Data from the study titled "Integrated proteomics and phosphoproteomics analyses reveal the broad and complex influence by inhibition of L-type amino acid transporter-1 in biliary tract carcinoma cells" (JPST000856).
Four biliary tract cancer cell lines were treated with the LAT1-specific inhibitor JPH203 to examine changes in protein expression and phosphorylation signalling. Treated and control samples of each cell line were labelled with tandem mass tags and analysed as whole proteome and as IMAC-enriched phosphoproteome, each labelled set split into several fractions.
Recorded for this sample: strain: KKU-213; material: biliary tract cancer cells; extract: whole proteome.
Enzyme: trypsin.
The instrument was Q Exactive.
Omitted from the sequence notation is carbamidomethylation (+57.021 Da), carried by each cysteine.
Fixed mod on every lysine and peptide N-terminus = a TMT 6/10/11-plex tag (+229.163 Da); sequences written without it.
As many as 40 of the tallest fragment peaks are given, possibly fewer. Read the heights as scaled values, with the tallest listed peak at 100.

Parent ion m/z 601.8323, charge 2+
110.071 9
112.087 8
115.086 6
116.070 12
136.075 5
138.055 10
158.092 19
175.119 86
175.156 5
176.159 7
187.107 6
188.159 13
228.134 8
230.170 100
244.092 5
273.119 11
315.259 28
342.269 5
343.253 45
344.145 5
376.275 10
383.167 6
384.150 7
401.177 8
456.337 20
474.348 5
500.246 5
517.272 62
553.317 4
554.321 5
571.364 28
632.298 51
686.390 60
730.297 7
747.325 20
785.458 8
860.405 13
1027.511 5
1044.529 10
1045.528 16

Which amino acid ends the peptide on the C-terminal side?
R, that is, arginine.

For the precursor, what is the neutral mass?
1201.650 Da [(m/z − 1.00728) × 2].

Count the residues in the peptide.
Residues: 8.

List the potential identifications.
#1 ILN[Deamidated]DVQDR (0.99)

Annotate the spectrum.
- 230.17: intact tag
- 175.12: y_1
- 517.27: y_4
- 686.39: b_4
- 632.30: y_5
- 343.25: b_1
- 571.36: b_3
- 315.26: a_1
- 747.33: y_6
- 456.34: b_2
- 158.09: y_1-NH3
- 860.41: y_7
- 273.12: y_2-NH3
- 785.46: b_5
- 228.13: internal VQ
- 401.18: y_3-NH3
- 112.09: imm. R-NH3
- 730.30: y_6-NH3
- 244.09: internal QD
- 344.15: internal LN[Deamidated]D
- 500.25: y_4-NH3